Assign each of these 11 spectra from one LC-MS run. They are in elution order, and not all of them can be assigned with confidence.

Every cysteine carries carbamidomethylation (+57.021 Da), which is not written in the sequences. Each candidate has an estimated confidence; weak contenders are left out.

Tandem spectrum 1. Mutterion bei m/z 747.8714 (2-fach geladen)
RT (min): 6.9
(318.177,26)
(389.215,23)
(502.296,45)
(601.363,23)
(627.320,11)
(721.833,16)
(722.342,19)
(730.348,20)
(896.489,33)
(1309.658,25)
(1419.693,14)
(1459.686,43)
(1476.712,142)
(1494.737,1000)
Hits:
* GQGGNNAGHTVIANGK | 0.90
Bond coverage: 6 of 15
Precursor neutral mass: 1493.728 Da
Explained peaks:
ion	m/z
precursor	1494.737
y5	502.296
y9	896.489
y3	318.177
y14	1309.658
y4	389.215
y6	601.363
y15-H2O	1419.693

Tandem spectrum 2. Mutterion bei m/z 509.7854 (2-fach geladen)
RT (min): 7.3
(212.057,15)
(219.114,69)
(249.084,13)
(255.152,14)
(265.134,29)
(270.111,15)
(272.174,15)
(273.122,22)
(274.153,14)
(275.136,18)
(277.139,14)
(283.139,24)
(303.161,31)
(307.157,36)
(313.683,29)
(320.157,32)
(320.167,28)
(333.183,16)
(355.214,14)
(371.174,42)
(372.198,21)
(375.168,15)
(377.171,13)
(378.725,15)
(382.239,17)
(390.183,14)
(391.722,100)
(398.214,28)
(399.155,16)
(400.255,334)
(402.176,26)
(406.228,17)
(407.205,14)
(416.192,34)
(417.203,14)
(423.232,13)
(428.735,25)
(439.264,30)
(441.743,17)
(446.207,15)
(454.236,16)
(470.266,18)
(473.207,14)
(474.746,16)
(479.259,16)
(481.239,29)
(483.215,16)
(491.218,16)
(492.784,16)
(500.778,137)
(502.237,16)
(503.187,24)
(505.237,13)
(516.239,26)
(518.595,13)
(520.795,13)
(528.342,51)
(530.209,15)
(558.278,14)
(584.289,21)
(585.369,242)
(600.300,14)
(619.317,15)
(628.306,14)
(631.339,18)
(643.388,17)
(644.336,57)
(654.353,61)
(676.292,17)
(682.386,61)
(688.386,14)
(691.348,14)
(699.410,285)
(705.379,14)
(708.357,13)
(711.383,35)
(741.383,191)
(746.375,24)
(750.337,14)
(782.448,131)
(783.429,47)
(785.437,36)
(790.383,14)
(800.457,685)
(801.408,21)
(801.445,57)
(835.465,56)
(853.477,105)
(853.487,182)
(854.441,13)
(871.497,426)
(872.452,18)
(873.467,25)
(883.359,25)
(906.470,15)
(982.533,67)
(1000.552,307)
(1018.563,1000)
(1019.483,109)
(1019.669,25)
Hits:
* FATNGKPGVK | 0.99
Bond coverage: 7 of 9
Precursor neutral mass: 1017.556 Da
Explained peaks:
ion	m/z
precursor	1018.563
y8	800.457
y9	871.497
y4	400.255
y7	699.410
y6	585.369
y9-H2O	853.487
precursor-H2O++	500.778
y8-H2O	782.448
y8-H2O++	391.722
b2	219.114
y7-NH3	682.386
y5	528.342
y8-NH3	783.429
b4-H2O	416.192
b3	320.157
b9	872.452
y4-H2O	382.239
b5	491.218
b6	619.317
b5-H2O	473.207
b9-H2O	854.441

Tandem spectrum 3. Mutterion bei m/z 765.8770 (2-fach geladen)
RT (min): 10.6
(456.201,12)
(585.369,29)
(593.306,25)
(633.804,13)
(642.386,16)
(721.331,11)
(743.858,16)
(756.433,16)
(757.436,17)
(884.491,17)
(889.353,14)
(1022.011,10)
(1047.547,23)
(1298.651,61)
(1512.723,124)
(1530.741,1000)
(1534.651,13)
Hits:
* TMNHYQNGPTVIR | 0.90
Bond coverage: 6 of 12
Precursor neutral mass: 1529.739 Da
Explained peaks:
ion	m/z
precursor	1530.741
y11	1298.651
y5	585.369
y9	1047.547
y8	884.491
y6	642.386
y7	756.433
b7	889.353

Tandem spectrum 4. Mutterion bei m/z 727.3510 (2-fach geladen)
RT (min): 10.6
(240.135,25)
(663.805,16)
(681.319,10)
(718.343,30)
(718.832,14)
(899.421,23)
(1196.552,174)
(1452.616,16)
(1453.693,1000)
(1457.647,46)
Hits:
* KEPAEAFDQYQK | 0.90
Bond coverage: 3 of 11
Precursor neutral mass: 1452.687 Da
Explained peaks:
ion	m/z
precursor	1453.693
y10	1196.552
precursor-H2O++	718.343
b2-H2O	240.135
y7	899.421
precursor-NH3++	718.832
y5	681.319

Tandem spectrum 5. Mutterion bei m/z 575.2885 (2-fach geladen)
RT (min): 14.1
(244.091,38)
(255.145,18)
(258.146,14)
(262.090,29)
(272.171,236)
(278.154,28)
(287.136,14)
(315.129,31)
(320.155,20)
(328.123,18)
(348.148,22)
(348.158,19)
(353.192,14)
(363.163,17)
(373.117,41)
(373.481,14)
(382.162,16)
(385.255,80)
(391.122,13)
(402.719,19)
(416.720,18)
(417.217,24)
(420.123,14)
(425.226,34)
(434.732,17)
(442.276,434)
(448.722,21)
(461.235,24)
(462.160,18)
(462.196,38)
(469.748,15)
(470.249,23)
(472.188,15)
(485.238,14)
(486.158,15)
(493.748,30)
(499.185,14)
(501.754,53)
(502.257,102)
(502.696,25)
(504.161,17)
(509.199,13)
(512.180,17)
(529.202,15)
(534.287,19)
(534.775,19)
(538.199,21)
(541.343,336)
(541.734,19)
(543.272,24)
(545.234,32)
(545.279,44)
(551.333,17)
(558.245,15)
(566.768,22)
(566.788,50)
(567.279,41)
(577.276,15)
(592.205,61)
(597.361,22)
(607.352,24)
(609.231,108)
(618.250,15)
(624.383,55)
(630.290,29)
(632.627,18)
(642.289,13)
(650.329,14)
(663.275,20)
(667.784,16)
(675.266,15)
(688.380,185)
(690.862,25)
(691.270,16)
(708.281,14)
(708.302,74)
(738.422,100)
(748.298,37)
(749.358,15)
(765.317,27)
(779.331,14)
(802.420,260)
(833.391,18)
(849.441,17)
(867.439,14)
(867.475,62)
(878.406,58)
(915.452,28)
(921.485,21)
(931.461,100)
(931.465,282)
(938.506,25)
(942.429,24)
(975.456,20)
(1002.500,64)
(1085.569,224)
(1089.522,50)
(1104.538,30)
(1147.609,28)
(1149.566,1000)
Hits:
* FAENM[Oxidation]VGLPR | 0.99
Bond coverage: 9 of 9
Precursor neutral mass: 1148.562 Da
Explained peaks:
ion	m/z
precursor	1149.566
y4	442.276
y5	541.343
y8	931.465
y7	802.420
y2	272.171
y6	688.380
b5	609.231
y7-CH4SO	738.422
y3	385.255
b6	708.302
y9	1002.500
b5-NH3	592.205
b8	878.406
y6-CH4SO	624.383
y9++	501.754
internal-EN	244.091
b4	462.196
b7-NH3	748.298
b5-CH4SO	545.234
internal-AEN	315.129
b7	765.317
y9-CH4SO	938.506
internal-M[Oxidation]VGL	417.217
b9	975.456
b3	348.158
y2-NH3	255.145
b6-NH3	691.270

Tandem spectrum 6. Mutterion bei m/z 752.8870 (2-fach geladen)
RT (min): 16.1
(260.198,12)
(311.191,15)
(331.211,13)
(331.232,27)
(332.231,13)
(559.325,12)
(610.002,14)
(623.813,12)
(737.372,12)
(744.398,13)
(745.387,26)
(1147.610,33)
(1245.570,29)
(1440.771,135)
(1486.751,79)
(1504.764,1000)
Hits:
* ELDLDGM[Oxidation]RLDAIK | 0.90
Bond coverage: 3 of 12
Precursor neutral mass: 1503.759 Da
Explained peaks:
ion	m/z
precursor	1504.764
y10	1147.610
b11	1245.570
y3	331.232
y2	260.198

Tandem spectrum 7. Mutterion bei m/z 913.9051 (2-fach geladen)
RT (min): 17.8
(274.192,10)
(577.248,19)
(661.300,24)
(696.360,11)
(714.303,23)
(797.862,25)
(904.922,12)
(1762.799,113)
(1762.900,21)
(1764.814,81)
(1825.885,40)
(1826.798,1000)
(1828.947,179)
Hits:
* TMMAAAHM[Oxidation]DEIGFMVR | 0.60
* TMMAAAHMDEIGFM[Oxidation]VR | 0.30
The peaks do not settle the modification site.
Precursor neutral mass: 1825.796 Da
Explained peaks for the first candidate:
ion	m/z
precursor	1826.798
y14++	797.862
y11++	661.300
b7	714.303
b6	577.248
y2	274.192

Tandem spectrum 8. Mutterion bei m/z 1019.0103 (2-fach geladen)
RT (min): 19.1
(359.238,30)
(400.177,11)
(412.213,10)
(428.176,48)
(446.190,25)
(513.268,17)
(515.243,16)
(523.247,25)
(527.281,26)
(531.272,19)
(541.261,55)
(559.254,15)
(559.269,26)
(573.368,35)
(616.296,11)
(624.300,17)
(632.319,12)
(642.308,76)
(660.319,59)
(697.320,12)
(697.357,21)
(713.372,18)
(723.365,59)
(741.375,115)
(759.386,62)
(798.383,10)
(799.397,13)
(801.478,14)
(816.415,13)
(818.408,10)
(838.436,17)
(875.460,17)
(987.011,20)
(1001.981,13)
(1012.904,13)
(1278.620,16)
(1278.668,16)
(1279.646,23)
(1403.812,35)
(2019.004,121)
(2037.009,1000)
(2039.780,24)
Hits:
* EGTGTLTVGGTM[Oxidation]DVETLALR | 0.90
Bond coverage: 9 of 19
Precursor neutral mass: 2036.006 Da
Explained peaks:
ion	m/z
precursor	2037.009
b8-H2O	741.375
b7-H2O	642.308
b8	759.386
b7	660.319
b6-H2O	541.261
b5-H2O	428.176
y5	573.368
y3	359.238
b6	559.269
b5	446.190
precursor-CH4SO++	987.011
a6	531.272
y17++	875.460
y16-NH3++	838.436
y12	1278.620
y7	801.478
b9	816.415
a7	632.319
b9-H2O	798.383

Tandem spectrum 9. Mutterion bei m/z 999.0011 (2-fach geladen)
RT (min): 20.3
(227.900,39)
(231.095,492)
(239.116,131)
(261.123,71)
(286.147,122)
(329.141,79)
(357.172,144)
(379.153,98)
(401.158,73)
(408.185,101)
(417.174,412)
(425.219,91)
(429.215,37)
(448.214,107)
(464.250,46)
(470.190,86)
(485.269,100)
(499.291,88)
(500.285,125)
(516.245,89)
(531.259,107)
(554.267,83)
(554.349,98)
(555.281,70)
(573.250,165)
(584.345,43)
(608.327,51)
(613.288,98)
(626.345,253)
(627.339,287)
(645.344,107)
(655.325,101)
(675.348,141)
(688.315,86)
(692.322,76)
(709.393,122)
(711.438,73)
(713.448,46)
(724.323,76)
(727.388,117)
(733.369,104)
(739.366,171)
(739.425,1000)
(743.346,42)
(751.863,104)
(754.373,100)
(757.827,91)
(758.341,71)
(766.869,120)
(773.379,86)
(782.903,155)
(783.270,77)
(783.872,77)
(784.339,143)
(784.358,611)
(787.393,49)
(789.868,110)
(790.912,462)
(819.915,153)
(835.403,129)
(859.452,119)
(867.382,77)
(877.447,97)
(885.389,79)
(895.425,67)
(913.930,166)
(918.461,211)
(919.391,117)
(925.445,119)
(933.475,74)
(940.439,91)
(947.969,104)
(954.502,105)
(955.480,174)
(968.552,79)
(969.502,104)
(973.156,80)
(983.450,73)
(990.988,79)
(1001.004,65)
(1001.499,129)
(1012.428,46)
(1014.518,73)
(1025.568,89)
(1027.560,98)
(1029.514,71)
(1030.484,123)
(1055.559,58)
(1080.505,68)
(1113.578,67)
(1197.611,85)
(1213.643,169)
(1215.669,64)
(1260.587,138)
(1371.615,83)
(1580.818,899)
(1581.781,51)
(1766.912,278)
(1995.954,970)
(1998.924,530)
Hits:
* IGQEVVITQGSTPGNVWPD | 0.90
Bond coverage: 9 of 18
Precursor neutral mass: 1995.988 Da
Explained peaks:
ion	m/z
b7	739.425
b16	1580.818
y7	784.358
y2	231.095
y3	417.174
b17	1766.912
b6	626.345
b12	1213.643
internal-QEV	357.172
y4	516.245
b10	1025.568
internal-PGNVW	554.267
y8	885.389
b9	968.552
y8-H2O	867.382
a7	711.438
b6-H2O	608.327
y10-NH3	1012.428

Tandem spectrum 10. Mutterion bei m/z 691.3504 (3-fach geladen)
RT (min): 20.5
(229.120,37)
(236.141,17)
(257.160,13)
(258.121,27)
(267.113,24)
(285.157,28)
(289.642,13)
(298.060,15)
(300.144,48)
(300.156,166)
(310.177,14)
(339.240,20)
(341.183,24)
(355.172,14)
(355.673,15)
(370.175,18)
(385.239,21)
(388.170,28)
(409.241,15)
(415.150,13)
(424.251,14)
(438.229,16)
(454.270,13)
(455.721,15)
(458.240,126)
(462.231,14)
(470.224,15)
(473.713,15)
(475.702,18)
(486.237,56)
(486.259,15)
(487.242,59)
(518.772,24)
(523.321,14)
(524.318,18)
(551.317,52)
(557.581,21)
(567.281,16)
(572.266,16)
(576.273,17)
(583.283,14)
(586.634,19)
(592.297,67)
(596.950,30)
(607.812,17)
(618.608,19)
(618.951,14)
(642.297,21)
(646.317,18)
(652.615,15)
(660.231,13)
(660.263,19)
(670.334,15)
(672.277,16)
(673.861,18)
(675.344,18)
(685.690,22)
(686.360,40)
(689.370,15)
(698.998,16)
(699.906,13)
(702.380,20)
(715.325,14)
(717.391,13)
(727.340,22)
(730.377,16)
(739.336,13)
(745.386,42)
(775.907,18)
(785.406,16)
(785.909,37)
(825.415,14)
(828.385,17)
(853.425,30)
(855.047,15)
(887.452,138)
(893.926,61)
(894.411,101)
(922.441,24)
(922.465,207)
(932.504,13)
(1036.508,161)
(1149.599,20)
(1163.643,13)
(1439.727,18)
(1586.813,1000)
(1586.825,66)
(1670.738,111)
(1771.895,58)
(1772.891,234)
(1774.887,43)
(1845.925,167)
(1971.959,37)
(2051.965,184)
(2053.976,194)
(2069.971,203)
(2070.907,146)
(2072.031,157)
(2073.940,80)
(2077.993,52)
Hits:
* VEAWPSGPVLPSIYHEYK | 0.99
Bond coverage: 11 of 17
Precursor neutral mass: 2071.029 Da
Explained peaks:
ion	m/z
y15	1772.891
y16++	922.465
b3	300.156
y8	1036.508
a4	458.240
y14	1586.825
b4	486.237
internal-PSGPVL	551.317
y13++	745.386
b2	229.120
internal-SGPV	341.183
y7-NH3	922.441
precursor-NH3+++	685.690
b7	727.340
y9	1149.599
y5++	370.175
y4	576.273
y14-NH3++	785.406
y7++	470.224
y2	310.177
b5	583.283
y5	739.336

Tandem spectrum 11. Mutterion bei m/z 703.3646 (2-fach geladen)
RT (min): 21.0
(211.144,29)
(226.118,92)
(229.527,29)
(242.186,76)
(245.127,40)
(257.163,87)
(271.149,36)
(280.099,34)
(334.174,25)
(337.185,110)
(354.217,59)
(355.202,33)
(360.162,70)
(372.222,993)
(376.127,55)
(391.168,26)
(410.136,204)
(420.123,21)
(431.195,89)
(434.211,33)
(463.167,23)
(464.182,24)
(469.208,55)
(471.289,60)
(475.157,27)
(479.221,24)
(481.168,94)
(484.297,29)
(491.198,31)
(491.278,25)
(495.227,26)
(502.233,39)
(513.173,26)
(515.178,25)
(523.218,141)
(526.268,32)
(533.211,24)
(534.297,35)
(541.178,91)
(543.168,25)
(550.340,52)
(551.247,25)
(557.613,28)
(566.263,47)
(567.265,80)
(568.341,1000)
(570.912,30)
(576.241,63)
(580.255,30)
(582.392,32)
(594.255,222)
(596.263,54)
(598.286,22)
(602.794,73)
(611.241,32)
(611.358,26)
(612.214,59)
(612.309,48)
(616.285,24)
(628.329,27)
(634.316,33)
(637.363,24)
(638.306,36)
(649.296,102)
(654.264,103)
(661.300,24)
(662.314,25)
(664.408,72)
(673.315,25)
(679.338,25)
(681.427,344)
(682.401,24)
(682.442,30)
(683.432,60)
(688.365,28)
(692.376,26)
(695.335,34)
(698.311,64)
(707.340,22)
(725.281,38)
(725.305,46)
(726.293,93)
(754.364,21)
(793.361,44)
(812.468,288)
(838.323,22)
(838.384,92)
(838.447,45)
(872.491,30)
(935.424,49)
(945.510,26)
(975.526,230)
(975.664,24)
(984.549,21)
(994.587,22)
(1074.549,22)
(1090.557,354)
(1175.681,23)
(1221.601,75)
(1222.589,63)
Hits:
* AIMDYMLPVPQK | 0.99
Bond coverage: 8 of 11
Precursor neutral mass: 1404.715 Da
Explained peaks:
ion	m/z
y5	568.341
y3	372.222
y9	1090.557
y6	681.427
y7	812.468
y8	975.526
b5	594.255
internal-MDY	410.136
internal-IMDY	523.218
b7	838.384
internal-PQ	226.118
internal-MDYM	541.178
b4	431.195
y10	1221.601
y10-NH3++	602.794
y6-NH3	664.408
b5-H2O	576.241
y4	471.289
b8	935.424
a5	566.263
b6	725.305
y3-NH3	355.202
internal-LP	211.144

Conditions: Material from Akkermansia muciniphila ATCC BAA-835 was analysed. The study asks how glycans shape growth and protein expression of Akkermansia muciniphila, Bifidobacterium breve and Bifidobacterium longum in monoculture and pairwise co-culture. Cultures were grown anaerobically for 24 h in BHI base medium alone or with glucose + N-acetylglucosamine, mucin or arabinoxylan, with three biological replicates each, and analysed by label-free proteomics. Recorded for this sample: strain: ATCC BAA-835; treatment: monoculture; medium: BHI base medium; material: cell pellet; time: 24 h. Peptides were produced with trypsin as the protease. Spectrometer: timsTOF Pro.